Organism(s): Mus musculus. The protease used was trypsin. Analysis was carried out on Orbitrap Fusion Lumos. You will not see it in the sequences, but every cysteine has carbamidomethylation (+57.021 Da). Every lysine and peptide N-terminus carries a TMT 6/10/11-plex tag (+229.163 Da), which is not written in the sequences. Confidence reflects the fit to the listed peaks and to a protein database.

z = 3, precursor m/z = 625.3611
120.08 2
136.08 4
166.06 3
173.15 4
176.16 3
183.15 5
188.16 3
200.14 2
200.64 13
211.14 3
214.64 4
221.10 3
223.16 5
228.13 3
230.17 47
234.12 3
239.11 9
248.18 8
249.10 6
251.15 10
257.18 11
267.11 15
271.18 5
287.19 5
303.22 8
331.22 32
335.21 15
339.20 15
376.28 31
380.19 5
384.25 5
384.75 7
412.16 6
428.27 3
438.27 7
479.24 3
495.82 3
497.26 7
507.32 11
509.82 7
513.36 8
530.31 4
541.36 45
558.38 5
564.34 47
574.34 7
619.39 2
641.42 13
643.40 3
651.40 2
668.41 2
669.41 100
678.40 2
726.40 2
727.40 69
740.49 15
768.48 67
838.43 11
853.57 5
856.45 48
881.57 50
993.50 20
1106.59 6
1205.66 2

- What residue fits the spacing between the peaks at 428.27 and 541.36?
  The peaks are 113.09 apart, matching leucine or isoleucine (L/I) with residue mass 113.08.

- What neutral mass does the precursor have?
  First m/z − 1.00728, then × 3: 1873.061 Da.

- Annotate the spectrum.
  - 136.08: immonium Y
- 183.15: internal PI-CO
- 200.14: internal QV-CO
- 211.14: internal PI
- 223.16: internal LH-CO
- 228.13: internal QV
- 230.17: intact tag
- 239.11: internal HE-CO
- 249.10: internal HE-H2O
- 251.15: internal LH
- 267.11: internal HE
- 303.22: a1
- 331.22: b1
- 339.20: internal PIQ
- 376.28: y1
- 380.19: internal LHE
- 428.27: b2
- 438.27: internal PIQV
- 497.26: y6²⁺
- 507.32: y2
- 509.82: b7²⁺
- 513.36: a3
- 541.36: b3
- 564.34: y3
- 574.34: b8²⁺
- 641.42: a4
- 651.40: b4-H2O
- 669.41: b4
- 727.40: y4
- 740.49: a5
- 768.48: b5
- 838.43: y5-H2O
- 853.57: a6
- 856.45: y5
- 881.57: b6
- 993.50: y6
- 1106.59: y7
- 1205.66: y8

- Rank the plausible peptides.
  TPIQVLHEYGMK
ID confidence: very high

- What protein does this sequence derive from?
  Interferon-inducible double-stranded RNA-dependent protein kinase activator A (Prkra, Q9WTX2), residues 34 to 45.

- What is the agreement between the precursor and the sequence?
  A theoretical m/z of 625.3585 puts the error at +4.1 ppm.

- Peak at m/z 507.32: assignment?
  m/z 507.32 is labelled y2, which refers to the last 2 residues (MK), charge 1+.

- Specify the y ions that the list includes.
  y1, y2, y3, y4, y5, y6, y7 and y8.